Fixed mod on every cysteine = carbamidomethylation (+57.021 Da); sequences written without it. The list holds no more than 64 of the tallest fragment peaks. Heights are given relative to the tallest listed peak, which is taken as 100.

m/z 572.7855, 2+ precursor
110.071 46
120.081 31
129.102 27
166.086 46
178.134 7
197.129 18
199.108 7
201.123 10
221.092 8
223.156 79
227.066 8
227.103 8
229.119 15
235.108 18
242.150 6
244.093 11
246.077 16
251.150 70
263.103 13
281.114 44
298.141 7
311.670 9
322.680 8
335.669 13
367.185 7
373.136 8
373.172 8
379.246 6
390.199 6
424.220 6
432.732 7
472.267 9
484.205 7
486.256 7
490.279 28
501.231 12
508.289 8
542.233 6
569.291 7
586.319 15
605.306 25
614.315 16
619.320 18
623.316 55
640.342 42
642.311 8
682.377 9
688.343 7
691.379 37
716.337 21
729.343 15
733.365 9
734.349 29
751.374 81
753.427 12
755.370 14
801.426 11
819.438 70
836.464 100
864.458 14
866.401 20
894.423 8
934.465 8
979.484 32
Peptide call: HIKEDQIDF - 99%
PTMs: none | Calculated monoisotopic mass: 1143.5560 Da | Backbone bonds with an ion: 7 of 8 | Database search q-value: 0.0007 | Protein's organism: Caenorhabditis elegans | Observed mass: 1143.556 Da | Peptide ends: one end was not made by the enzyme | Residues whose order the peaks leave open: H1-I2
Fragment matches:
110.071 46 imm(H)
120.081 31 imm(F)
129.102 27 n/a
166.086 46 y1+
178.134 7 n/a
197.129 18 n/a
199.108 7 n/a
201.123 10 internal ID-CO
221.092 8 n/a
223.156 79 a2+
227.066 8 n/a
227.103 8 n/a
229.119 15 internal ID
235.108 18 n/a
242.150 6 internal QI
244.093 11 internal DQ
246.077 16 n/a
251.150 70 b2+
263.103 13 y2-H2O+
281.114 44 y2+
298.141 7 n/a
311.670 9 n/a
322.680 8 n/a
335.669 13 n/a
367.185 7 b6-H2O++
373.136 8 internal EDQ
373.172 8 internal KED
379.246 6 b3+
390.199 6 n/a
424.220 6 b7-NH3++
432.732 7 b7++
472.267 9 n/a
484.205 7 n/a
486.256 7 internal IKED
490.279 28 b4-H2O+
501.231 12 internal KEDQ
508.289 8 b4+
542.233 6 n/a
569.291 7 n/a
586.319 15 n/a
605.306 25 b5-H2O+
614.315 16 n/a
619.320 18 n/a
623.316 55 b5+
640.342 42 n/a
642.311 8 n/a
682.377 9 n/a
688.343 7 n/a
691.379 37 n/a
716.337 21 n/a
729.343 15 n/a
733.365 9 b6-H2O+
734.349 29 b6-NH3+
751.374 81 b6+
753.427 12 n/a
755.370 14 n/a
801.426 11 n/a
819.438 70 n/a
836.464 100 a7+
864.458 14 b7+
866.401 20 n/a
894.423 8 y7+
934.465 8 n/a
979.484 32 b8+

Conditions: organism=Caenorhabditis elegans. The sample: strain: syp-4::ha(ie29); gfp::cosa-1(meIs8); genotype: HA-tagged SYP-4, GFP-tagged COSA-1; material: meiotic nuclei from germline; time: young adult (48 hours after L1); medium: peptone-enriched nematode growth medium with E. coli OP50; treatment: bait: anti-HA antibody (SYP-4::HA); extract: anti-HA immunoprecipitation, in-gel digestion. Enzyme: chymotrypsin.